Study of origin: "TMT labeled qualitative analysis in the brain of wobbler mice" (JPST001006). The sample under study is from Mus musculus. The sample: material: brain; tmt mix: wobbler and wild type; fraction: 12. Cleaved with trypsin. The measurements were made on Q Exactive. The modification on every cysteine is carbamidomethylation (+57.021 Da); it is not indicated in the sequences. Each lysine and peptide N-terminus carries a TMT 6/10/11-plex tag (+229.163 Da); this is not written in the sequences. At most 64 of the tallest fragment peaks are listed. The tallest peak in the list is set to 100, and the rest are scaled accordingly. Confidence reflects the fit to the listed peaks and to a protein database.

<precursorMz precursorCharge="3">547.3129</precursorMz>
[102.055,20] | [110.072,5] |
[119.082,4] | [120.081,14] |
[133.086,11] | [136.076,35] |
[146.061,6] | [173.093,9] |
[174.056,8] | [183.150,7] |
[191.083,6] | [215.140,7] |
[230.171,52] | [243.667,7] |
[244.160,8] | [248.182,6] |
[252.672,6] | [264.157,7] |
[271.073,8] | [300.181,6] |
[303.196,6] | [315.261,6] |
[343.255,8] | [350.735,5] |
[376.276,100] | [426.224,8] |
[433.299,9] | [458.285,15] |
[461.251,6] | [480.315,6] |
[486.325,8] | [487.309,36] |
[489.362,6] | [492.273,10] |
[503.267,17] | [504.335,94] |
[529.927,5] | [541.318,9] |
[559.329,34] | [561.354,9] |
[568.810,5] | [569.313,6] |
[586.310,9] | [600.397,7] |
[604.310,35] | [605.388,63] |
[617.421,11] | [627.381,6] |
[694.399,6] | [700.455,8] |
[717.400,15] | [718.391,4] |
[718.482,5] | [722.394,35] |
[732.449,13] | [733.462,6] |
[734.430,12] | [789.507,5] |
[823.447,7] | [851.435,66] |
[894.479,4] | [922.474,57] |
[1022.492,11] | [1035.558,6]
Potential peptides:
1. LDTYEALTQK | 0.99
Chemical formula: C68[13C]8H124N14[15N]2O23; Bond coverage: 9 of 9; Taxon: Mus musculus; Measured neutral mass: 1638.917 Da
Assignments: 376.276 is y1+ | 504.335 is y2+ | 252.672 is y2++ | 605.388 is y3+ | 303.196 is y3++ | 789.507 is y5+ | 343.255 is b1+ | 458.285 is b2+ | 559.329 is b3+ | 722.394 is b4+ | 851.435 is b5+ | 922.474 is b6+ | 1035.558 is b7+ | 486.325 is y2-H2O+ | 487.309 is y2-NH3+ | 244.160 is y2-NH3++ | 700.455 is y4-H2O+ | 350.735 is y4-H2O++ | 315.261 is a1+ | 694.399 is a4+ | 823.447 is a5+ | 894.479 is a6+ | 215.140 is int LT | 102.055 is immonium E | 136.076 is immonium Y | 230.171 is tag ion